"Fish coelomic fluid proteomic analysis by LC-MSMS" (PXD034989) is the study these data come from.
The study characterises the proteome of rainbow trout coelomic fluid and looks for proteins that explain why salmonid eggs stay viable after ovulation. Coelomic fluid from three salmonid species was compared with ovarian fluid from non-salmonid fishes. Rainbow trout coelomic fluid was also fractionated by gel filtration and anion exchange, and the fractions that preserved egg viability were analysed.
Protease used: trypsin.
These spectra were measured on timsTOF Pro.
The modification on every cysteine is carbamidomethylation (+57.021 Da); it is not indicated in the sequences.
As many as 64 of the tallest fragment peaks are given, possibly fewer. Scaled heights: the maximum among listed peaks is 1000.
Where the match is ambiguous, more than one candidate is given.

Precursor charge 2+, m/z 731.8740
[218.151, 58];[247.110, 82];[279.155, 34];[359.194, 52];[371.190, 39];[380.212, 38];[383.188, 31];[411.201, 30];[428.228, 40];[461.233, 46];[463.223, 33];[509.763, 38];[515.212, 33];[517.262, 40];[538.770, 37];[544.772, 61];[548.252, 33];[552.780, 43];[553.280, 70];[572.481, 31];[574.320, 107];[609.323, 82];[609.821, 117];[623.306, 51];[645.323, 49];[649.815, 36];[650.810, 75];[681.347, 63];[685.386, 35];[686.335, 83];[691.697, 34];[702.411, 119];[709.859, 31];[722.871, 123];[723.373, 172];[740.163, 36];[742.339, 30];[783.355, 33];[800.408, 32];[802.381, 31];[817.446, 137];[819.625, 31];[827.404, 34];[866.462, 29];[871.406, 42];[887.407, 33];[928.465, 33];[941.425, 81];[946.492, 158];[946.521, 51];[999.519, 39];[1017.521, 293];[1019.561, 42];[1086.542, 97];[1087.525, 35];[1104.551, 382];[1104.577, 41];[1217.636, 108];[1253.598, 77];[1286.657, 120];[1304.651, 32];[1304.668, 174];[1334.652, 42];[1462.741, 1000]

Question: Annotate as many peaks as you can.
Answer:
- y2, 218.151
- b4, 359.194
- y4, 461.233
- b6, 517.262
- y10^2, 552.780
- y5, 574.320
- y11^2, 609.323
- y11^2 M+1, 609.821
- b12^2, 623.306
- b13-18^2, 649.815
- y13^2, 681.347
- y6-17, 685.386
- y6, 702.411
- prec-18^2, 722.871
- prec-17^2, 723.373
- y7-17, 800.408
- y7, 817.446
- b9-18, 871.406
- y8-18, 928.465
- y8, 946.492
- y9-18, 999.519
- y9, 1017.521
- y10-18, 1086.542
- y10-17, 1087.525
- y10, 1104.551
- y11, 1217.636
- y12-18, 1286.657
- y12, 1304.668
- prec, 1462.741

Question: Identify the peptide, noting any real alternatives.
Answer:
1. TGSLSAEDKLENAK [confident, 99%]

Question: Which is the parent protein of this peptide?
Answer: Plastin-3 (A0A8C7M399, Oncorhynchus mykiss), residues 587 to 600; it is shared, with other genes numbering 12.

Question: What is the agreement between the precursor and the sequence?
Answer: Using the theoretical m/z of 731.8728, one obtains an error of +1.6 ppm.

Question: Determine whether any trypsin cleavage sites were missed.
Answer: 1 skipped, after K9.